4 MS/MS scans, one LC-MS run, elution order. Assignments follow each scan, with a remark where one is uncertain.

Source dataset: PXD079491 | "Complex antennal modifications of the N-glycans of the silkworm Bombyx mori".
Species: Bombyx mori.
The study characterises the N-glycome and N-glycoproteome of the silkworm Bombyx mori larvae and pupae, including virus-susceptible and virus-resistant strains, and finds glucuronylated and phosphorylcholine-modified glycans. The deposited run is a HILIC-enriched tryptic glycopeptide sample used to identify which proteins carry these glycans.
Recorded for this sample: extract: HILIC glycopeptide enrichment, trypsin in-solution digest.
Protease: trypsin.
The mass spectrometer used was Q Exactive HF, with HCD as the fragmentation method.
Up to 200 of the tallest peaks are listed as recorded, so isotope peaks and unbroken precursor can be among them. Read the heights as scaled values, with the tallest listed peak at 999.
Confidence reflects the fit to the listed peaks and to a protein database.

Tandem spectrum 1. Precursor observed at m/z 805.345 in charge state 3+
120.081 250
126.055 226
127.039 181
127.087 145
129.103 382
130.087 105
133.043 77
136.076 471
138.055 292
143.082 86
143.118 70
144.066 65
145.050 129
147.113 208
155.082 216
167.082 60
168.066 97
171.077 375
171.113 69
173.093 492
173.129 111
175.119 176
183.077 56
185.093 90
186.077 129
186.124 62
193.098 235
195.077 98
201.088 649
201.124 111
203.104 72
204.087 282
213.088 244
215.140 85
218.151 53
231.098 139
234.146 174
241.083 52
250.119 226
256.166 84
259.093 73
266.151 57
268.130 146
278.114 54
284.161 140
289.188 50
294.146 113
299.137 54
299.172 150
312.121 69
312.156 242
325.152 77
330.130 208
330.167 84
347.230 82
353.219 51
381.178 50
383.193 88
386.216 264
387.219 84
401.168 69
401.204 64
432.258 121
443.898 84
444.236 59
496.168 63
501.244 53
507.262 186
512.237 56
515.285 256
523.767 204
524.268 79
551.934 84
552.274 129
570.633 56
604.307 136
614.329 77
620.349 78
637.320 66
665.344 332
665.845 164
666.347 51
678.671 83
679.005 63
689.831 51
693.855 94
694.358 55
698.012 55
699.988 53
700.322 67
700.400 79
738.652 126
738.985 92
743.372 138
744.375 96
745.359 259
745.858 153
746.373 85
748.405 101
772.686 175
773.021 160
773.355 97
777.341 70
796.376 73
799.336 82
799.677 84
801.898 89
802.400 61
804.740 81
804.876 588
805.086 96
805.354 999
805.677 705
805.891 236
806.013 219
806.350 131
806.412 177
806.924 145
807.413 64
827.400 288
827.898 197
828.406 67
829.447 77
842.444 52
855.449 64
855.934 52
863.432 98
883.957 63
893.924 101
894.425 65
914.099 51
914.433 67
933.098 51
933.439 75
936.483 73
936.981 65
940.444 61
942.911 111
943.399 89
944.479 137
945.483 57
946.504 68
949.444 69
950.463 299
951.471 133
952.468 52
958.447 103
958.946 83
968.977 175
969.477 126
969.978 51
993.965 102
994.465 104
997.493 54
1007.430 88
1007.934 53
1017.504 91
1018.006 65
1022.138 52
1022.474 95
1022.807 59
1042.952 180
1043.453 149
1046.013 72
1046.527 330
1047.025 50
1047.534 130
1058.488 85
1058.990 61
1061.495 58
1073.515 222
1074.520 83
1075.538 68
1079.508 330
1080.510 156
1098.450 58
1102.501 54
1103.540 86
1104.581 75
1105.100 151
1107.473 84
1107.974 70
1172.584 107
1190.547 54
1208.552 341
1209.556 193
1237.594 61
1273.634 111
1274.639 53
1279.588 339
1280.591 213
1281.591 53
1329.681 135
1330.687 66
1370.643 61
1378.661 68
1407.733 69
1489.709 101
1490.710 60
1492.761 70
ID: AEEAES(ph)DISETVEDEGKPEAAK (confidence 0.98)
PTMs: phosphorylation on S6; Protein: DNA-(apurinic or apyrimidinic site) endonuclease (101739740, A0A8R1WKP2); Taxon: Bombyx mori; Precursor neutral mass: 2413.013 Da
Labelled peaks:
y1-H2O: 129.103
y1-NH3: 130.087
y1: 147.113
a2: 173.093
b2-H2O: 183.077
b2: 201.088
y2-NH3: 201.124
y2: 218.151
y3: 289.188
b3-H2O: 312.121
internal ISE-H2O: 312.156
b3: 330.130
internal ISE: 330.167
b4: 401.168
y4-NH3: 401.204
y5: 515.285
y12^2+: 637.320
y7: 700.400
y20^3+: 738.652
y20^3+ M+1: 738.985
y14^2+: 745.359
y14^2+ M+1: 745.858
p-H3PO4^3+: 772.686
p-H3PO4^3+ M+1: 773.021
p-H3PO4^3+ M+2: 773.355
p-H2O^3+: 799.336
p-H2O^3+ M+1: 799.677
y15^2+: 801.898
y15^2+ M+1: 802.400
y8: 829.447
y17-H3PO4^2+: 893.924
y17-H3PO4^2+ M+1: 894.425
y17^2+: 942.911
y9: 944.479
y9 M+1: 945.483
y18-H3PO4^2+: 958.447
y18-H3PO4^2+ M+1: 958.946
y19-H3PO4^2+: 993.965
y19-H3PO4^2+ M+1: 994.465
y18^2+: 1007.430
y18^2+ M+1: 1007.934
y19^2+: 1042.952
y19^2+ M+1: 1043.453
y20-H3PO4^2+: 1058.488
y20-H3PO4^2+ M+1: 1058.990
y10: 1073.515
y10 M+1: 1074.520
y20^2+: 1107.473
y20^2+ M+1: 1107.974
y11: 1172.584
y12: 1273.634
y12 M+1: 1274.639
y14: 1489.709
y14 M+1: 1490.710

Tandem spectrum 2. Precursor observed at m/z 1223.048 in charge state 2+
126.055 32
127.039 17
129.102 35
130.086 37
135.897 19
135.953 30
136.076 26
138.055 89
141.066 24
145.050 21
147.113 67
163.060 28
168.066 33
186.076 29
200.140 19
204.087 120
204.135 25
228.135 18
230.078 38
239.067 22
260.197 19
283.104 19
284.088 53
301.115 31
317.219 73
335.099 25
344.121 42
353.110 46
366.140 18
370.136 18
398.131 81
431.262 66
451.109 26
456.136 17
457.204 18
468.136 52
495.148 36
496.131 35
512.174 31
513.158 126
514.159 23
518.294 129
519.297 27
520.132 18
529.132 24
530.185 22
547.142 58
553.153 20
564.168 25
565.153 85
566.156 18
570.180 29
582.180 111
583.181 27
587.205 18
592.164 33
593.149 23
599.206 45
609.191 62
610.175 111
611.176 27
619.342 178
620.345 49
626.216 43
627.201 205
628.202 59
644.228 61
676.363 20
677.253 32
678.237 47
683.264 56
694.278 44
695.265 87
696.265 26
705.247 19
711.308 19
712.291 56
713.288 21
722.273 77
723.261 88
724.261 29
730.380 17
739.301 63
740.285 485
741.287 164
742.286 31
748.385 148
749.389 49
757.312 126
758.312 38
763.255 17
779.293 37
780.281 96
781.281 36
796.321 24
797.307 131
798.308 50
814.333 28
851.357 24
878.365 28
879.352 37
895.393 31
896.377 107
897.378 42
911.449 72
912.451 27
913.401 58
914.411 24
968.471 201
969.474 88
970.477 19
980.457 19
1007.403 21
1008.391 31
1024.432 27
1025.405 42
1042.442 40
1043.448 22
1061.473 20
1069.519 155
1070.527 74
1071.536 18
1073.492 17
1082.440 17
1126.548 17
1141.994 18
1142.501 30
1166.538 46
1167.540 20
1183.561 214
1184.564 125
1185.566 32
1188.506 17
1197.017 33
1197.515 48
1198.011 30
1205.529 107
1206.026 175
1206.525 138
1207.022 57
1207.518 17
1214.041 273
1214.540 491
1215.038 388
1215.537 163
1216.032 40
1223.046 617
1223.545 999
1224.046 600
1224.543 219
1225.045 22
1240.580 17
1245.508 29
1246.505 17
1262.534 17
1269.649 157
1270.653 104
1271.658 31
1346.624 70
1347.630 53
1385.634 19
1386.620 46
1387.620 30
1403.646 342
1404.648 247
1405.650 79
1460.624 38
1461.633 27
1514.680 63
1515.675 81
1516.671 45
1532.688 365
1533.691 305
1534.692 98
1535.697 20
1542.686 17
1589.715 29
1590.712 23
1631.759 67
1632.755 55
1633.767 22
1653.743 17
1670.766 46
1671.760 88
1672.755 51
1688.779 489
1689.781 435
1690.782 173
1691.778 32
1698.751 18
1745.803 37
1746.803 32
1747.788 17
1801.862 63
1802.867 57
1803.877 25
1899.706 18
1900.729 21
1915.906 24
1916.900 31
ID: QD(cam)NDNIGVEGYNTGYETSNGIK (confidence 0.55)
Precursor neutral mass: 2444.081 Da
Labelled peaks:
y1-H2O: 129.102
y1-NH3: 130.086
imm Y: 136.076
y1: 147.113
internal NI-CO: 200.140
internal NI: 228.135
internal ND: 230.078
y2: 260.197
b2-H2O: 283.104
b2-NH3: 284.088
b2: 301.115
y3: 317.219
internal NDN: 344.121
b3-NH3: 398.131
y4: 431.262
internal NDNI: 457.204
b4-H2O: 512.174
b4-NH3: 513.158
b4-NH3 M+1: 514.159
y5: 518.294
y5 M+1: 519.297
b4: 530.185
y6: 619.342
y6 M+1: 620.345
b5-H2O: 626.216
b5-NH3: 627.201
b5-NH3 M+1: 628.202
b5: 644.228
y7-H2O: 730.380
b6-H2O: 739.301
b6-NH3: 740.285
b6-NH3 M+1: 741.287
b6-NH3 M+2: 742.286
y7: 748.385
y7 M+1: 749.389
b6: 757.312
b6 M+1: 758.312
b7-H2O: 796.321
b7-NH3: 797.307
b7-NH3 M+1: 798.308
b7: 814.333
b8-H2O: 895.393
b8-NH3: 896.377
b8-NH3 M+1: 897.378
y8: 911.449
y8 M+1: 912.451
b8: 913.401
b8 M+1: 914.411
y9: 968.471
y9 M+1: 969.474
y9 M+2: 970.477
b9-H2O: 1024.432
b9: 1042.442
b9 M+1: 1043.448
y10: 1069.519
y10 M+1: 1070.527
y10 M+2: 1071.536
b10-NH3: 1082.440
y11-NH3: 1166.538
y11-NH3 M+1: 1167.540
y11: 1183.561
y11 M+1: 1184.564
y11 M+2: 1185.566
p-H2O^2+: 1214.041
p-NH3^2+: 1214.540
p-NH3^2+ M+1: 1215.038
p-NH3^2+ M+2: 1215.537
p-NH3^2+ M+3: 1216.032
p^2+: 1223.046
p^2+ M+1: 1223.545
p^2+ M+2: 1224.046
p^2+ M+3: 1224.543
b11-NH3: 1245.508
b11-NH3 M+1: 1246.505
b11: 1262.534
y12: 1346.624
y12 M+1: 1347.630
y13-H2O: 1385.634
y13-NH3: 1386.620
y13-NH3 M+1: 1387.620
y13: 1403.646
y13 M+1: 1404.648
y13 M+2: 1405.650
y14-H2O: 1514.680
y14-NH3: 1515.675
y14-NH3 M+1: 1516.671
y14: 1532.688
y14 M+1: 1533.691
y14 M+2: 1534.692
y14 M+3: 1535.697
y15: 1631.759
y15 M+1: 1632.755
y15 M+2: 1633.767
y16-H2O: 1670.766
y16-NH3: 1671.760
y16-NH3 M+1: 1672.755
y16: 1688.779
y16 M+1: 1689.781
y16 M+2: 1690.782
y16 M+3: 1691.778
y17: 1801.862
y17 M+1: 1802.867
y17 M+2: 1803.877
y18: 1915.906
y18 M+1: 1916.900

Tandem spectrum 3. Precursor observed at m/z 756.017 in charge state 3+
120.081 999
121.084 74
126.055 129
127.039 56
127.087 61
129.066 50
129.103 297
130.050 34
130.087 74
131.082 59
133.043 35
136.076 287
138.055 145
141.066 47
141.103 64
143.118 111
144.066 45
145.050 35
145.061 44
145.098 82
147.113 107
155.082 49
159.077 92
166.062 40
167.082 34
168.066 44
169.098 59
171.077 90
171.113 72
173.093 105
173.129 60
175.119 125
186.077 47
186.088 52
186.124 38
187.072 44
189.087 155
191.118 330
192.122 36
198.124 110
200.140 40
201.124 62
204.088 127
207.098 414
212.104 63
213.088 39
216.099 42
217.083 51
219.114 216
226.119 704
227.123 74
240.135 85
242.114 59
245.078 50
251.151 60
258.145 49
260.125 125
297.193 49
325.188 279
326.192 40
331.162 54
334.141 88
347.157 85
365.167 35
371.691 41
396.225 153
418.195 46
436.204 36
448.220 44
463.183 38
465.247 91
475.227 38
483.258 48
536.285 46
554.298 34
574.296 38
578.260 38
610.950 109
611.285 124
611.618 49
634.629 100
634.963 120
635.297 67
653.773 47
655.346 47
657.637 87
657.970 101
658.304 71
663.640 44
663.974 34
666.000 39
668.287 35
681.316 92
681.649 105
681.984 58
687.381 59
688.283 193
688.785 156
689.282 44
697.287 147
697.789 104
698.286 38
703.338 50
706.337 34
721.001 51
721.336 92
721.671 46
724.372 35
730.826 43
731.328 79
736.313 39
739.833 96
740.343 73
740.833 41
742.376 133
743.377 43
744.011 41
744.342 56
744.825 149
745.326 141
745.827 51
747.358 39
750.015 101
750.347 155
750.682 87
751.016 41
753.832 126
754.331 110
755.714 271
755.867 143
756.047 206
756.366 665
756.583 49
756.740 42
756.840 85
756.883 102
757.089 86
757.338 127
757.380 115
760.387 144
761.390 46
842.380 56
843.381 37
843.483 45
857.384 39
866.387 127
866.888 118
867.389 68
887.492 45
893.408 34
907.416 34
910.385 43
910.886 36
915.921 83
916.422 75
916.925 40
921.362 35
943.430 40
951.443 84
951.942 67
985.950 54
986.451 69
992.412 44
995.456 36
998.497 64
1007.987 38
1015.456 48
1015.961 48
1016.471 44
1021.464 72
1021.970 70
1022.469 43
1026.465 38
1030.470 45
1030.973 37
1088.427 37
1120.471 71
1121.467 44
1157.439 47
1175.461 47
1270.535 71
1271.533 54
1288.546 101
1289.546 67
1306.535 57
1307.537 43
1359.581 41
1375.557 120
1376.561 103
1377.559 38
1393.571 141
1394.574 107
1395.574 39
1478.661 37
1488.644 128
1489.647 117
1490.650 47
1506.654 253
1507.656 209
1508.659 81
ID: FADETGYHAQGESIPQVASATS (confidence 0.99)
PTMs: none; Precursor neutral mass: 2265.029 Da
Labelled peaks:
imm F: 120.081
imm F M+1: 121.084
internal TG-CO: 131.082
imm Y: 136.076
internal TG-H2O: 141.066
internal VA-CO: 143.118
internal AT-CO: 145.098
internal AT-H2O: 155.082
internal TG: 159.077
internal VA: 171.113
internal AT: 173.093
internal SI-CO: 173.129
internal QG: 186.088
internal AD: 187.072
y2-H2O: 189.087
a2: 191.118
a2 M+1: 192.122
internal PQ-CO: 198.124
internal SI: 201.124
y2: 207.098
internal ES: 217.083
b2: 219.114
internal PQ: 226.119
internal PQ M+1: 227.123
internal VAS-H2O: 240.135
internal DE: 245.078
internal VAS: 258.145
y3-H2O: 260.125
internal PQV: 325.188
internal PQV M+1: 326.192
internal ASAT: 331.162
b3: 334.141
y4-H2O: 347.157
y4: 365.167
internal PQVA: 396.225
y5-H2O: 418.195
y5: 436.204
b4: 463.183
internal PQVAS: 483.258
internal PQVASA: 554.298
b12^2+: 653.773
b13-H2O^2+: 688.283
b13-H2O^2+ M+1: 688.785
b13-H2O^2+ M+2: 689.282
b13^2+: 697.287
b13^2+ M+1: 697.789
b13^2+ M+2: 698.286
y8-H2O: 742.376
y8-H2O M+1: 743.377
b14-H2O^2+: 744.825
b14-H2O^2+ M+1: 745.326
b14-H2O^2+ M+2: 745.827
p-H2O^3+: 750.015
p-NH3^3+: 750.347
p-NH3^3+ M+1: 750.682
p-NH3^3+ M+2: 751.016
b14^2+: 753.832
b14^2+ M+1: 754.331
y8: 760.387
y8 M+1: 761.390
b16-H2O^2+: 857.384
b16^2+: 866.387
b16^2+ M+1: 866.888
b16^2+ M+2: 867.389
b17-NH3^2+: 907.416
b17^2+: 915.921
b17^2+ M+1: 916.422
b17^2+ M+2: 916.925
b18^2+: 951.443
b18^2+ M+1: 951.942
b19-H2O^2+: 985.950
b19-H2O^2+ M+1: 986.451
b9: 992.412
y20-H2O^2+: 1015.456
y20-H2O^2+ M+1: 1015.961
y20-H2O^2+ M+2: 1016.471
b20-H2O^2+: 1021.464
b20-H2O^2+ M+1: 1021.970
b20-H2O^2+ M+2: 1022.469
b20^2+: 1030.470
b20^2+ M+1: 1030.973
b10: 1120.471
b10 M+1: 1121.467
b12: 1306.535
b12 M+1: 1307.537
b13-H2O: 1375.557
b13-H2O M+1: 1376.561
b13-H2O M+2: 1377.559
b13: 1393.571
b13 M+1: 1394.574
b13 M+2: 1395.574
a14: 1478.661
b14-H2O: 1488.644
b14-H2O M+1: 1489.647
b14-H2O M+2: 1490.650
b14: 1506.654
b14 M+1: 1507.656
b14 M+2: 1508.659

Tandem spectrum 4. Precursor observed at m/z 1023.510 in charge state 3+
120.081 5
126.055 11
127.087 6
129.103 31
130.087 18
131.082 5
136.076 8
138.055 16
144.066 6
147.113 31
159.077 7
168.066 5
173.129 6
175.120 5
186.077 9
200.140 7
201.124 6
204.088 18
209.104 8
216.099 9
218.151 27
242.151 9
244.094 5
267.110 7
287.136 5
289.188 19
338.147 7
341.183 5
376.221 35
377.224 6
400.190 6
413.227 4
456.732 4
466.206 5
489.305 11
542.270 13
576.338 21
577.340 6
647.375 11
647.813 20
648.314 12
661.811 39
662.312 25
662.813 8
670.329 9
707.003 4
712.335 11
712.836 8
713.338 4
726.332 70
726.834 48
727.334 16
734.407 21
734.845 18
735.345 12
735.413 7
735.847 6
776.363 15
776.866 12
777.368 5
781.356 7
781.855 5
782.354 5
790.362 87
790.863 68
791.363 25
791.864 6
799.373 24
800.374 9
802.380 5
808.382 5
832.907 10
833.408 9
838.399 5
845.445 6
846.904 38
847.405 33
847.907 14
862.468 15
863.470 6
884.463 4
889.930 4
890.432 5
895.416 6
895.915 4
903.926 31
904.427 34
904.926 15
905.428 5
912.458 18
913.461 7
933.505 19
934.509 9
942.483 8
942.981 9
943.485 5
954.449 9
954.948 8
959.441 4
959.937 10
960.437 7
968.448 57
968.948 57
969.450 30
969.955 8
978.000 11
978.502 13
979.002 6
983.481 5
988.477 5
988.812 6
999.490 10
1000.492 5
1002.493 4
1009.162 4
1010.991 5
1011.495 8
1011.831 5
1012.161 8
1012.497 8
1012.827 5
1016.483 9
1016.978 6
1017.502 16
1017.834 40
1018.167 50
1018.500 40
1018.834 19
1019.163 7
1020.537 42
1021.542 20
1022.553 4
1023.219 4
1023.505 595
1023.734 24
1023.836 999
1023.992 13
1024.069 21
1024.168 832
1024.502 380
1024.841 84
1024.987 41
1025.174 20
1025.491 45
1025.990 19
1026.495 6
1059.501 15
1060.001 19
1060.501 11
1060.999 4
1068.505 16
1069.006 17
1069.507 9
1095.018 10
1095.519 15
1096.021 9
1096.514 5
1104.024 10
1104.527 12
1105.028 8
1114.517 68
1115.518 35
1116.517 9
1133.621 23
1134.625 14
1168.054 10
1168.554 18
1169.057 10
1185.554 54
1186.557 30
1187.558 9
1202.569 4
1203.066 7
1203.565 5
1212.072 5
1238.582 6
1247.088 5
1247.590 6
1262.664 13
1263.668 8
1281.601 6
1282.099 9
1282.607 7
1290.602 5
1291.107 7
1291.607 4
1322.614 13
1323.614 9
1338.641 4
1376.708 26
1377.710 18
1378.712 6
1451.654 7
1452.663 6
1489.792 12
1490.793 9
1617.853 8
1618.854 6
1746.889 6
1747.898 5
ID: (cam)-RQAEQELSDAHEQLNELSAQSASLSAAK (confidence 0.50) or RQAE(cam)QELSDAHEQLNELSAQSASLSAAK (confidence 0.05)
Precursor neutral mass: 3067.508 Da
Labelled peaks (top candidate):
y1-H2O: 129.103
y1-NH3: 130.087
internal SA-CO: 131.082
y1: 147.113
internal SA: 159.077
y2-H2O: 200.140
y2-NH3: 201.124
internal AH: 209.104
internal QS: 216.099
y2: 218.151
internal QL: 242.151
internal NE: 244.094
internal HE: 267.110
internal SAQ: 287.136
y3: 289.188
internal AHE: 338.147
y4: 376.221
y4 M+1: 377.224
b6^2+: 400.190
b3: 413.227
b7^2+: 456.732
internal AHEQ: 466.206
y5: 489.305
b4: 542.270
y6: 576.338
y6 M+1: 577.340
y7: 647.375
b11^2+: 661.811
b11^2+ M+1: 662.312
b11^2+ M+2: 662.813
b5: 670.329
b12^2+: 726.332
b12^2+ M+1: 726.834
b12^2+ M+2: 727.334
y8: 734.407
y8 M+1: 735.413
b6-H2O: 781.356
b6-H2O M+1: 782.354
b13^2+: 790.362
b13^2+ M+1: 790.863
b13^2+ M+2: 791.363
b13^2+ M+3: 791.864
b6: 799.373
b6 M+1: 800.374
b14-NH3^2+: 838.399
y9-NH3: 845.445
b14^2+: 846.904
b14^2+ M+1: 847.405
b14^2+ M+2: 847.907
y9: 862.468
y9 M+1: 863.470
a7: 884.463
b15^2+: 903.926
b15^2+ M+1: 904.427
b15^2+ M+2: 904.926
b15^2+ M+3: 905.428
b7: 912.458
b7 M+1: 913.461
y10: 933.505
y10 M+1: 934.509
y18^2+: 942.483
y18^2+ M+1: 942.981
y18^2+ M+2: 943.485
b16-H2O^2+: 959.441
b16-NH3^2+: 959.937
b16-NH3^2+ M+1: 960.437
b16^2+: 968.448
b16^2+ M+1: 968.948
b16^2+ M+2: 969.450
b16^2+ M+3: 969.955
y19^2+: 978.000
y19^2+ M+1: 978.502
y19^2+ M+2: 979.002
b8: 999.490
b8 M+1: 1000.492
b17-NH3^2+: 1016.483
b17-NH3^2+ M+1: 1016.978
p-H2O^3+: 1017.502
p-NH3^3+: 1017.834
p-NH3^3+ M+1: 1018.167
p-NH3^3+ M+2: 1018.500
p-NH3^3+ M+3: 1018.834
y11: 1020.537
y11 M+1: 1021.542
y11 M+2: 1022.553
p^3+: 1023.505
p^3+ M+1: 1023.836
p^3+ M+2: 1024.168
p^3+ M+3: 1024.502
b18-H2O^2+: 1059.501
b18-H2O^2+ M+1: 1060.001
b18-H2O^2+ M+2: 1060.501
b18-H2O^2+ M+3: 1060.999
b18^2+: 1068.505
b18^2+ M+1: 1069.006
b18^2+ M+2: 1069.507
b19-H2O^2+: 1095.018
b19-H2O^2+ M+1: 1095.519
b19-H2O^2+ M+2: 1096.021
b19-H2O^2+ M+3: 1096.514
b19^2+: 1104.024
b19^2+ M+1: 1104.527
b19^2+ M+2: 1105.028
b9: 1114.517
b9 M+1: 1115.518
b9 M+2: 1116.517
y12: 1133.621
y12 M+1: 1134.625
b20^2+: 1168.054
b20^2+ M+1: 1168.554
b20^2+ M+2: 1169.057
b10: 1185.554
b10 M+1: 1186.557
b10 M+2: 1187.558
b21-H2O^2+: 1202.569
b21-NH3^2+: 1203.066
b21-NH3^2+ M+1: 1203.565
b22-NH3^2+: 1238.582
b22^2+: 1247.088
b22^2+ M+1: 1247.590
y13: 1262.664
y13 M+1: 1263.668
b23-H2O^2+: 1281.601
b23-H2O^2+ M+1: 1282.099
b23-H2O^2+ M+2: 1282.607
b23^2+: 1290.602
b23^2+ M+1: 1291.107
b23^2+ M+2: 1291.607
b11: 1322.614
b11 M+1: 1323.614
b24-NH3^2+: 1338.641
y14: 1376.708
y14 M+1: 1377.710
y14 M+2: 1378.712
b12: 1451.654
b12 M+1: 1452.663
y15: 1489.792
y15 M+1: 1490.793
y16: 1617.853
y16 M+1: 1618.854
y17: 1746.889
y17 M+1: 1747.898